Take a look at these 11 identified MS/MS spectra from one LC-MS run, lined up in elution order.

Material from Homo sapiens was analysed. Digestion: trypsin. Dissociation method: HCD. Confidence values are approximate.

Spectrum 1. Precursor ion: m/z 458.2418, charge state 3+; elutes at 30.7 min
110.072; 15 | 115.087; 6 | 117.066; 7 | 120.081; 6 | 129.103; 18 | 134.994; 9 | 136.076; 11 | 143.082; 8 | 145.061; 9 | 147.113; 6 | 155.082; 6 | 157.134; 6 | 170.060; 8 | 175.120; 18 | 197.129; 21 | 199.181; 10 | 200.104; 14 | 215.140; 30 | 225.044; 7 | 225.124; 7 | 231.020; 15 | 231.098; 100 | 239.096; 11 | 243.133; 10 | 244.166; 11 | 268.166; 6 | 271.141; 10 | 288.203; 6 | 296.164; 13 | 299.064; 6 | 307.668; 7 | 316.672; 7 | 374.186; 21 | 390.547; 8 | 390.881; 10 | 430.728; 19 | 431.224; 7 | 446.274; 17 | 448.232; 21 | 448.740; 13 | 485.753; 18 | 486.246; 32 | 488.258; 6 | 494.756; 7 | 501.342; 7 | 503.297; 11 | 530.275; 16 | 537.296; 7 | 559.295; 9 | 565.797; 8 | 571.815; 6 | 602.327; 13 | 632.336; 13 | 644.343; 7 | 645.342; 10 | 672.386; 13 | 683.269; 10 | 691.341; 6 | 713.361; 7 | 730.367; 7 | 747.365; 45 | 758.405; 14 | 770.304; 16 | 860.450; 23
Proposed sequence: ELAAQLN[Deamidated]EEAKR
P(correct): 99%
Alternative assignments: none in contention
Calculated monoisotopic mass: 1371.6994 Da
From protein: FACT complex subunit SPT16 (SUPT16H, Q9Y5B9)
Species: Homo sapiens
Precursor neutral mass: 1371.704 Da
Ions assigned: 747.365 = y6; 486.246 = y8-NH3++; 215.140 = a2; 860.450 = y7; 374.186 = y6++; 430.728 = y7++; 175.120 = y1; 485.753 = y8-H2O++; 530.275 = y9++; 632.336 = y5; 296.164 = b3-H2O; 503.297 = y4; 271.141 = int AAQ; 243.133 = b2; 565.797 = y10++; 307.668 = y5-H2O++; 494.756 = y8++; 316.672 = y5++; 225.124 = b2-H2O

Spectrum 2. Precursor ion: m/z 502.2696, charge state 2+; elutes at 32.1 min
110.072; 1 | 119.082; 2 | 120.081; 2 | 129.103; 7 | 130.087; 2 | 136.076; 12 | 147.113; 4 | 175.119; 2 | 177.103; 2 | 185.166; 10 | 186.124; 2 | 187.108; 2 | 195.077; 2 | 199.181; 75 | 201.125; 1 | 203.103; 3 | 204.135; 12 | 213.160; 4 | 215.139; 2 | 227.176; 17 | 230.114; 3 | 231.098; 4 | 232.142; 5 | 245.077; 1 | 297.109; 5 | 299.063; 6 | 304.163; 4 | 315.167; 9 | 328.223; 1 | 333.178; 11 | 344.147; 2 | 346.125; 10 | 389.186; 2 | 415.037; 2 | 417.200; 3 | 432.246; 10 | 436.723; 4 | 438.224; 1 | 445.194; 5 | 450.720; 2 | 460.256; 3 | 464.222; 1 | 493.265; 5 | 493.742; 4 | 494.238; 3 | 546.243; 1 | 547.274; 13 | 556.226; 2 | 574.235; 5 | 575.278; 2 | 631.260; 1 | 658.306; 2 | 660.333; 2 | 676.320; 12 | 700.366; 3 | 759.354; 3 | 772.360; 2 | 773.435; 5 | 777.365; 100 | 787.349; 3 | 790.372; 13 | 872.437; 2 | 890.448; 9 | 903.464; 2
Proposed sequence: LITEDVQ[Deamidated]GK
P(correct): 99%
Alternative assignments: none in contention
Calculated monoisotopic mass: 1002.5233 Da
From protein: Small ribosomal subunit protein eS1 (RPS3A, P61247)
Species: Homo sapiens
Precursor neutral mass: 1002.525 Da
Ions assigned: 777.365 = y7; 199.181 = a2; 227.176 = b2; 547.274 = y5; 676.320 = y6; 204.135 = y2; 333.178 = y3; 346.125 = int TED; 432.246 = y4; 315.167 = y3-H2O; 890.448 = y8; 129.103 = y1-H2O; 445.194 = int TEDV; 493.265 = p-H2O++; 436.723 = y8-H2O++; 231.098 = int TE; 147.113 = y1; 759.354 = y7-H2O; 203.103 = int TE-CO; 344.147 = int EDV; 187.108 = y2-NH3; 186.124 = y2-H2O; 872.437 = y8-H2O; 130.087 = y1-NH3; 215.139 = int IT; 389.186 = y7++; 658.306 = y6-H2O; 328.223 = b3; 245.077 = int ED

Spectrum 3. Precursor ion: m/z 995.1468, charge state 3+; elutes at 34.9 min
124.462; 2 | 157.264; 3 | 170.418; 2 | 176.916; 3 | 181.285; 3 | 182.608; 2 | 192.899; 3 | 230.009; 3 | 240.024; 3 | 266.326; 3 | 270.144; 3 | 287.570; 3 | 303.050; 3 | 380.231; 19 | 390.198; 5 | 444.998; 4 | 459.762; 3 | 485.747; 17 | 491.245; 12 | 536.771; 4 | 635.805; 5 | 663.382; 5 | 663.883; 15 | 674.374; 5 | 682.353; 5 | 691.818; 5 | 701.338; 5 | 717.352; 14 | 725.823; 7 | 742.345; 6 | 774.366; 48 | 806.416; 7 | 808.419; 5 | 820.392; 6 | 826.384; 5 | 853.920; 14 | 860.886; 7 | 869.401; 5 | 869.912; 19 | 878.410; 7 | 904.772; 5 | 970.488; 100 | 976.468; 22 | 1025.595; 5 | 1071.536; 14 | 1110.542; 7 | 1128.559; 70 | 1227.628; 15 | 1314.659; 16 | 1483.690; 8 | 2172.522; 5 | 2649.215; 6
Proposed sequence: LSSPPGKPEDSSSVDGQSVGTPVGPETGGEK at M+1
P(correct): 90%
Alternative assignments: none in contention
Calculated monoisotopic mass: 2981.4102 Da
From protein: GON-4-like protein (GON4L, Q3T8J9)
Species: Homo sapiens
Precursor neutral mass: 2982.419 Da (M+1 peak)
Ions assigned: 970.488 = y10; 1128.559 = y12; 774.366 = y8; 380.231 = int PPGK; 485.747 = y10++; 1314.659 = y14; 1227.628 = y13; 1071.536 = y11; 491.245 = y5; 1483.690 = b15; 878.410 = b18++; 1110.542 = y12-H2O; 742.345 = b15++; 390.198 = y4; 869.401 = b18-H2O++; 826.384 = b17-NH3++; 270.144 = b3-H2O

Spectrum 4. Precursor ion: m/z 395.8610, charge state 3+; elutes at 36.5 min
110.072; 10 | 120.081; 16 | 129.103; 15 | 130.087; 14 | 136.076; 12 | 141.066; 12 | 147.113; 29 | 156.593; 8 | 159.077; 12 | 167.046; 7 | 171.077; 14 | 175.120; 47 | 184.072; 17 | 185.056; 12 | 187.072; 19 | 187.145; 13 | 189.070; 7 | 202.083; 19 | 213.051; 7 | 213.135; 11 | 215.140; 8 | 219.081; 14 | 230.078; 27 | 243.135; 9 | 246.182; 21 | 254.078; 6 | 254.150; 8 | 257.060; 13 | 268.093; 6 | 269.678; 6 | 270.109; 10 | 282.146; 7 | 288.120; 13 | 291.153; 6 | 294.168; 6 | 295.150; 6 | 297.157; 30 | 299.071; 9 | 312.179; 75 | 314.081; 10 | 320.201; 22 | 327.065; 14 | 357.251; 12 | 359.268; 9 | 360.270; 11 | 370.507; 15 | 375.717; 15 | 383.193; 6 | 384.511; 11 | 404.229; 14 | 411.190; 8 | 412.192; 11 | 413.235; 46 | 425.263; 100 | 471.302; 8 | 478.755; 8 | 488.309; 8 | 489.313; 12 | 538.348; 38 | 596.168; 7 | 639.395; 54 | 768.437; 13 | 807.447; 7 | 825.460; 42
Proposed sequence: NDMGETLLHR
P(correct): 99%
Alternative assignments: none in contention
Calculated monoisotopic mass: 1184.5608 Da
From protein: Tonsoku-like protein (TONSL, Q96HA7)
Species: Homo sapiens
Precursor neutral mass: 1184.561 Da
Ions assigned: 425.263 = y3; 312.179 = y2; 639.395 = y5; 175.120 = y1; 413.235 = y7++; 825.460 = y7; 538.348 = y4; 230.078 = b2; 320.201 = y5++; 187.072 = int GE; 202.083 = a2; 375.717 = y6-H2O++; 404.229 = y7-H2O++; 187.145 = int TL-CO; 768.437 = y6; 288.120 = int GET; 159.077 = int GE-CO; 213.135 = y3++; 270.109 = int GET-H2O; 110.072 = Imm-H; 478.755 = y8++; 156.593 = y2++; 215.140 = int TL; 189.070 = int MG; 807.447 = y7-H2O; 213.051 = b2-NH3; 269.678 = y4++; 294.168 = y2-H2O; 295.150 = y2-NH3

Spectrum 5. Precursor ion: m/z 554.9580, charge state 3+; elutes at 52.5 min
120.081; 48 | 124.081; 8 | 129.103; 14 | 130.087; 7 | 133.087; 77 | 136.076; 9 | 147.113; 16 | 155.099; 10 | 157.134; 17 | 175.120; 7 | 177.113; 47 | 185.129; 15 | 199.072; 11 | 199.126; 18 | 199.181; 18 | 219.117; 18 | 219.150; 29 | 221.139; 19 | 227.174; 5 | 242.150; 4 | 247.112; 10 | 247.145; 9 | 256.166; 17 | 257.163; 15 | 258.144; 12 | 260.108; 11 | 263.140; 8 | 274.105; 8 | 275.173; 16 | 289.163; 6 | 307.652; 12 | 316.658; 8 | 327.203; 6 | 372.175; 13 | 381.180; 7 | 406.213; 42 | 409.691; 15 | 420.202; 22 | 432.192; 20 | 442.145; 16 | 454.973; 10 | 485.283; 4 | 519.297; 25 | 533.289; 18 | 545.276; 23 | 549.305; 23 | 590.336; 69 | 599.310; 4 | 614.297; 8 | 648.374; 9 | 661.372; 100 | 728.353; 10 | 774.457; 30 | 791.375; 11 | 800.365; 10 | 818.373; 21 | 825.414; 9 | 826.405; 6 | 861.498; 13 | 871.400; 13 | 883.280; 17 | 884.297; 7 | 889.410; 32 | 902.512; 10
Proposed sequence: M[Oxidation]VGQLSEGAIAAIMQK
P(correct): 99%
Alternative assignments: none in contention
Calculated monoisotopic mass: 1661.8481 Da
From protein: Replication protein A 70 kDa DNA-binding subunit (RPA1, P27694)
Species: Homo sapiens
Precursor neutral mass: 1661.852 Da
Ions assigned: 661.372 = y6; 590.336 = y5; 406.213 = y3; 889.410 = b9; 774.457 = y7; 519.297 = y4; 545.276 = b5; 818.373 = b8; 432.192 = b4; 219.117 = a2; 256.166 = int AIA; 157.134 = int AI-CO; 275.173 = y2; 147.113 = y1; 257.163 = y2-H2O; 185.129 = int AI; 129.103 = y1-H2O; 871.400 = b9-H2O; 258.144 = y2-NH3; 260.108 = int MQ; 902.512 = y9; 247.112 = b2; 800.365 = b8-H2O; 825.414 = b9-CH4SO; 614.297 = b6-H2O; 274.105 = int SEG; 130.087 = y1-NH3; 327.203 = int AIAA; 242.150 = int QL

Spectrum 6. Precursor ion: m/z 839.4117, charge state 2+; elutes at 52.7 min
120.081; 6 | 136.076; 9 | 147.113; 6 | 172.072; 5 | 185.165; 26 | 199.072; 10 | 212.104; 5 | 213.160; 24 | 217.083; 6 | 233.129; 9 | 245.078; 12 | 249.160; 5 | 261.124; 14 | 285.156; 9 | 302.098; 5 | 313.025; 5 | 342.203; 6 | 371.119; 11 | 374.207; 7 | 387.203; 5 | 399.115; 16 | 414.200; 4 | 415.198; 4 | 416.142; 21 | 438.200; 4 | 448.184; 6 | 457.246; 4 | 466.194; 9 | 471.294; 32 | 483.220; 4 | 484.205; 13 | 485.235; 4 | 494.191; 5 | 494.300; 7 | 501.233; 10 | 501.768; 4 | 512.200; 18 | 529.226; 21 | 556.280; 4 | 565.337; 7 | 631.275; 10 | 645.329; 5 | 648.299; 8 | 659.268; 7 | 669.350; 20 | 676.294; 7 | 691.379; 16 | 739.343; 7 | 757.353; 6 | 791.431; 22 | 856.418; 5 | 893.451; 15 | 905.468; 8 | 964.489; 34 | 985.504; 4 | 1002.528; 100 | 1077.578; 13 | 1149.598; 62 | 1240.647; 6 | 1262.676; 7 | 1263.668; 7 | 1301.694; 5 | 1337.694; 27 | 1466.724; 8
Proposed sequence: N[Deamidated]EGNIFPNPEATFVK
P(correct): 99%
Alternative assignments: none in contention
Calculated monoisotopic mass: 1676.8046 Da
From protein: FACT complex subunit SPT16 (SUPT16H, Q9Y5B9)
Species: Homo sapiens
Precursor neutral mass: 1676.809 Da
Ions assigned: 1002.528 = y9; 1149.598 = y10; 791.431 = y7; 529.226 = b5; 416.142 = b4; 512.200 = b5-NH3; 399.115 = b4-NH3; 245.078 = b2; 501.233 = a5; 285.156 = int GNI; 648.299 = a6; 905.468 = y8; 565.337 = y5; 1263.668 = y11 isotope; 1262.676 = y11; 676.294 = b6; 494.300 = y4; 659.268 = b6-NH3; 147.113 = y1; 217.083 = a2; 120.081 = Imm-F; 302.098 = b3; 212.104 = int PN; 172.072 = int GN; 645.329 = int PEATFV; 414.200 = int EGNI; 438.200 = int PNPE; 501.768 = y9++; 985.504 = y9-NH3

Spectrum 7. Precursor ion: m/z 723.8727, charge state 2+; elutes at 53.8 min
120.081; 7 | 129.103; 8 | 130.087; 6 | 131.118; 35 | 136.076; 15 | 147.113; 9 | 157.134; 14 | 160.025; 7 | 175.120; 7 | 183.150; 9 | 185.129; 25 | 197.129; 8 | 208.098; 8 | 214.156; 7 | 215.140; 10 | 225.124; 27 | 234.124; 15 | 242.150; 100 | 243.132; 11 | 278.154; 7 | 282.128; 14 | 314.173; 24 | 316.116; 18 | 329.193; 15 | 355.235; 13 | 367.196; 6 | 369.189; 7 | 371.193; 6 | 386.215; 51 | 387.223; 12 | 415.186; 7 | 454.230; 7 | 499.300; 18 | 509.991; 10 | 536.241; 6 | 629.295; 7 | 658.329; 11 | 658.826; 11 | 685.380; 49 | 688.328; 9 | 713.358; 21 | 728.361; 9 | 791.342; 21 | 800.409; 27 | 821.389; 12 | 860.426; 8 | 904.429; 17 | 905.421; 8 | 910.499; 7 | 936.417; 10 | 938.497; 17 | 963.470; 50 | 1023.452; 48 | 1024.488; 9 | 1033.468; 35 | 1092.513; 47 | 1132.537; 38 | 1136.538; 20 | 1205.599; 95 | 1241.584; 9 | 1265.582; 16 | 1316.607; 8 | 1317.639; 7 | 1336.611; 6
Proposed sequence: LQLEYDWLGPGR
P(correct): 99%
Alternative assignments: none in contention
Calculated monoisotopic mass: 1445.7303 Da
From protein: Protein cramped-like (CRAMP1, Q96RY5)
Species: Homo sapiens
Precursor neutral mass: 1445.731 Da
Ions assigned: 242.150 = b2; 1205.599 = y10; 386.215 = y4; 963.470 = y8; 685.380 = y6; 1092.513 = y9; 800.409 = y7; 225.124 = b2-NH3; 499.300 = y5; 136.076 = Imm-Y; 329.193 = y3; 355.235 = b3; 658.826 = y11-H2O++ isotope; 658.329 = y11-H2O++; 175.120 = y1; 214.156 = a2; 369.189 = y4-NH3; 371.193 = int QLE

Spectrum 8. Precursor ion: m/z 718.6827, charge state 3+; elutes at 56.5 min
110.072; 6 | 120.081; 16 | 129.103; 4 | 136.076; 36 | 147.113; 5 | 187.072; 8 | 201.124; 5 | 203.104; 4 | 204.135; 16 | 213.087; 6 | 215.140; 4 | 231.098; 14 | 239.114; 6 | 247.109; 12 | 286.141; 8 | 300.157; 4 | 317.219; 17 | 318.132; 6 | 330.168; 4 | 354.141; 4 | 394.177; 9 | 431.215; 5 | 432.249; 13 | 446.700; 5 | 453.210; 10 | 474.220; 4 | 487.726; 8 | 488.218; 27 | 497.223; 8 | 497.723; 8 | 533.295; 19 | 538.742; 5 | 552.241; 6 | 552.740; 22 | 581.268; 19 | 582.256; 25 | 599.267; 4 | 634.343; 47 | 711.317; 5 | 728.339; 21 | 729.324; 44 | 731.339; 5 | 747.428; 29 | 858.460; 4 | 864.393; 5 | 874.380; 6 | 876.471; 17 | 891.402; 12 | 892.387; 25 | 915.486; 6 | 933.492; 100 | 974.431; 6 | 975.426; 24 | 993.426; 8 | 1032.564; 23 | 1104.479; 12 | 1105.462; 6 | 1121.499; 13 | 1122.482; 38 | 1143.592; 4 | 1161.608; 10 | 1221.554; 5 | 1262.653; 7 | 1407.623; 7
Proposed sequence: HTDVQ[Deamidated]FYTEVGEITTDLGK
P(correct): 99%
Alternative assignments: none in contention
Calculated monoisotopic mass: 2153.0164 Da
From protein: FACT complex subunit SPT16 (SUPT16H, Q9Y5B9)
Species: Homo sapiens
Precursor neutral mass: 2153.026 Da
Ions assigned: 933.492 = y9; 634.343 = y6; 729.324 = b6; 1122.482 = b9; 136.076 = Imm-Y; 747.428 = y7; 488.218 = b8-H2O++; 582.256 = b5; 892.387 = b7; 975.426 = b8-H2O; 1032.564 = y10; 552.740 = b9-H2O++; 533.295 = y5; 876.471 = y8; 317.219 = y3; 120.081 = Imm-F; 204.135 = y2; 231.098 = int TE; 432.249 = y4; 1104.479 = b9-H2O; 1161.608 = y11; 453.210 = b4; 497.723 = b8++ isotope; 993.426 = b8; 286.141 = int EVG; 497.223 = b8++; 187.072 = int GE; 1262.653 = y12; 1407.623 = b12; 239.114 = b2; 1105.462 = b9-NH3; 874.380 = b7-H2O; 318.132 = int TTD; 110.072 = Imm-H; 213.087 = int TE-H2O; 915.486 = y9-H2O; 1221.554 = b10; 711.317 = b6-H2O; 864.393 = a7; 431.215 = int ITTD; 446.700 = b7++; 147.113 = y1; 1143.592 = y11-H2O; 203.104 = int TT; 354.141 = b3; 129.103 = y1-H2O; 300.157 = int GEI; 330.168 = int TEV; 858.460 = y8-H2O; 215.140 = int IT

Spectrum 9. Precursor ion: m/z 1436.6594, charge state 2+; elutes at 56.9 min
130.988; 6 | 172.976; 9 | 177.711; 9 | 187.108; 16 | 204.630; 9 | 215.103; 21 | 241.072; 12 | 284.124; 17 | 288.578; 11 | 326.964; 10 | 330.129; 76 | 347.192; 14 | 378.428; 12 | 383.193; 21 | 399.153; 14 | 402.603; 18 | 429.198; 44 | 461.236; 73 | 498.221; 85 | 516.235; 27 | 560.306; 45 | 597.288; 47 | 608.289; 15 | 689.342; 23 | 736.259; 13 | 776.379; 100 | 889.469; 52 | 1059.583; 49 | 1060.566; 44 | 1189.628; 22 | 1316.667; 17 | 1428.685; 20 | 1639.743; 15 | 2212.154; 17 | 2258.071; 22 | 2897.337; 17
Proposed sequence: DVDVSVYDFEEEQQEGLLSEVNAEK at M+1
P(correct): 90%
Alternative assignments: none in contention
Calculated monoisotopic mass: 2870.2982 Da
From protein: Transcriptional repressor CTCF (CTCF, P49711)
Species: Homo sapiens
Precursor neutral mass: 2871.304 Da (M+1 peak)
Ions assigned: 776.379 = y7; 498.221 = b5-H2O; 330.129 = b3; 461.236 = y4; 889.469 = y8; 1059.583 = y10; 597.288 = b6-H2O; 560.306 = y5; 429.198 = b4; 516.235 = b5; 689.342 = y6; 215.103 = b2; 1316.667 = y12; 187.108 = a2; 347.192 = y3

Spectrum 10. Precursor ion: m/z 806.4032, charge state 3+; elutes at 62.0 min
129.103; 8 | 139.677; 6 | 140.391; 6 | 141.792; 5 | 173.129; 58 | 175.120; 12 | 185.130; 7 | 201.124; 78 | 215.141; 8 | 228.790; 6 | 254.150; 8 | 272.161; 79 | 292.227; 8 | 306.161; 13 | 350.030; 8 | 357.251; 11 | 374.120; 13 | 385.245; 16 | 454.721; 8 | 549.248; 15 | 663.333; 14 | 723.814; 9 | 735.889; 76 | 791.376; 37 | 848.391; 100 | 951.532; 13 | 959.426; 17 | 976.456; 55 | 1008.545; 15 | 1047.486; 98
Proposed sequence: SLAIVDEELEGTLAQGELNEMR
P(correct): 90%
Alternative assignments: none in contention
Calculated monoisotopic mass: 2416.1792 Da
From protein: Tonsoku-like protein (TONSL, Q96HA7)
Species: Homo sapiens
Precursor neutral mass: 2416.188 Da
Ions assigned: 848.391 = y7; 1047.486 = y9; 272.161 = b3; 201.124 = b2; 173.129 = a2; 976.456 = y8; 791.376 = y6; 959.426 = y8-NH3; 385.245 = b4; 549.248 = y4; 374.120 = int DEE; 306.161 = y2; 175.120 = y1; 357.251 = a4; 254.150 = b3-H2O; 215.141 = int TL; 185.130 = int LA

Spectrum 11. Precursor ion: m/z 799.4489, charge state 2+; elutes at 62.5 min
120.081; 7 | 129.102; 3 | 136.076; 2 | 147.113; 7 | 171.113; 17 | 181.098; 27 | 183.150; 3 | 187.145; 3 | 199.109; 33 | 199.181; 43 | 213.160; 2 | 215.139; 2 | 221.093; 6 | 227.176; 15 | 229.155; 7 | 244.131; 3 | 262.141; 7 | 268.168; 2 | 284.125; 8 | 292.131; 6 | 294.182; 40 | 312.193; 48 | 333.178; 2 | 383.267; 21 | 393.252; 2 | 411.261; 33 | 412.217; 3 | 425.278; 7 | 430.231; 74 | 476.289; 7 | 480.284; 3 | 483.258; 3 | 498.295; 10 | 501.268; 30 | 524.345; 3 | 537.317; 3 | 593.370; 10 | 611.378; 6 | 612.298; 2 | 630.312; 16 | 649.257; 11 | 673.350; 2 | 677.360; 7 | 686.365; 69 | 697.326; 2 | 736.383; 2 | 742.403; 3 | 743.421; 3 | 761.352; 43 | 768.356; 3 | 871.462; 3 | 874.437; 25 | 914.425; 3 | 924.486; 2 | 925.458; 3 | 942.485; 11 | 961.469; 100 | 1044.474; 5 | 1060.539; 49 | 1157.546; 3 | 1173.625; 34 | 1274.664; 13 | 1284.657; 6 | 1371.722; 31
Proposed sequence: LIPTLVSIMQ[Deamidated]APADK
P(correct): 99%
Alternative assignments: none in contention
Calculated monoisotopic mass: 1596.8797 Da
From protein: Importin-9 (IPO9, Q96P70)
Species: Homo sapiens
Precursor neutral mass: 1596.883 Da
Ions assigned: 961.469 = y9; 430.231 = y4; 686.365 = y13++; 1060.539 = y10; 312.193 = int IPT; 761.352 = y7; 199.181 = a2; 294.182 = int IPT-H2O; 1173.625 = y11; 411.261 = int PTLV; 199.109 = int PT; 1371.722 = y13; 501.268 = y5; 181.098 = int PT-H2O; 874.437 = y8; 171.113 = int PT-CO; 630.312 = y6; 227.176 = b2; 1274.664 = y12; 498.295 = int PTLVS; 284.125 = int PAD; 677.360 = y13-H2O++; 262.141 = y2; 425.278 = b4; 147.113 = y1; 611.378 = int PTLVSI; 412.217 = y4-H2O; 244.131 = y2-H2O; 129.102 = y1-H2O; 187.145 = int TL-CO; 483.258 = y5-H2O; 215.139 = int TL; 333.178 = y3; 213.160 = int LV; 612.298 = y6-H2O